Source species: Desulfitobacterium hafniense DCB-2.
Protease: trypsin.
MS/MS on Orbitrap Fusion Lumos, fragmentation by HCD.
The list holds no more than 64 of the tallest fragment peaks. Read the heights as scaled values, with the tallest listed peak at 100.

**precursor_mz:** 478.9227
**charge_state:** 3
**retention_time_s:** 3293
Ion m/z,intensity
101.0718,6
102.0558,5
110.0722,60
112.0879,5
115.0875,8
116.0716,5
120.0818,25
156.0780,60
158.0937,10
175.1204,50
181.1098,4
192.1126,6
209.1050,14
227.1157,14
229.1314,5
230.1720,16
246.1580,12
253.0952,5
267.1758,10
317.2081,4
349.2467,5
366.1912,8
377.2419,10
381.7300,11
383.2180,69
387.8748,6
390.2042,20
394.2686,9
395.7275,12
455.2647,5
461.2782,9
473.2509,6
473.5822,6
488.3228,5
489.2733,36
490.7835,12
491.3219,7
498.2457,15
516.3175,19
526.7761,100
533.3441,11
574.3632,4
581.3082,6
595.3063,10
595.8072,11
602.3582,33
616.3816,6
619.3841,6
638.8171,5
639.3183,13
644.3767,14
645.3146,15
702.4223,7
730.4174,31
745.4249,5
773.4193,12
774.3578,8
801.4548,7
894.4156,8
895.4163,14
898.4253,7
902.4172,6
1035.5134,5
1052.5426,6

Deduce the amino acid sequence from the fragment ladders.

With m/z 478.9227 and charge 3+, the precursor has a neutral mass of 1433.746 Da.

The y series is read from the C-terminus and starts from water plus a proton (19.018):
y1 175.1204: +156.1026 = R
y2 246.1580: +71.0376 = A
y3 383.2180: +137.0600 = H
y4 498.2457: +115.0277 = D
y5 645.3146: +147.0689 = F
y6 774.3578: +129.0432 = E
y7 902.4172: +128.0594 = Q
The last y ion falls 532.34 short of MH+, which corresponds to a gap that could be F + R, after taking off the terminal +229.16

The b series goes from the N-terminus, and its starting value is a proton (1.007):
b1 377.2419: +376.2346 = F with the terminal +229.16
b2 533.3441: +156.1022 = R
b? 1052.5426: +519.1985 = an unread stretch
MH+ minus water minus the last b ion: 364.20 = an unread stretch

The sequence assigned to this spectrum is [TMT6plex]-FRQEFDHAR, and its computed mass is 1433.737 Da.

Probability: 99%
Matched peaks:
- 175.1204: y1
- 246.1580: y2
- 383.2180: y3
- 192.1126: y3^2+
- 498.2457: y4
- 645.3146: y5
- 774.3578: y6
- 902.4172: y7
- 377.2419: b1
- 533.3441: b2
- 267.1758: b2^2+
- 395.7275: b4^2+
- 1052.5426: b6
- 526.7761: b6^2+
- 595.3063: b7^2+
- 158.0937: y1-NH3
- 229.1314: y2-NH3
- 366.1912: y3-NH3
- 516.3175: b2-NH3
- 644.3767: b3-NH3
- 773.4193: b4-NH3
- 1035.5134: b6-NH3
- 349.2467: a1
- 473.2509: precursor-NH3^3+
- 181.1098: int HA-CO
- 209.1050: int HA
- 253.0952: int DH
- 101.0718: imm(Q)
- 102.0558: imm(E)
- 110.0722: imm(H)
- 112.0879: imm(R-NH3)
- 120.0818: imm(F)
- 230.1720: tag ion
- 473.5822: precursor-NH3^3+ iso1
- 595.8072: b7^2+ iso1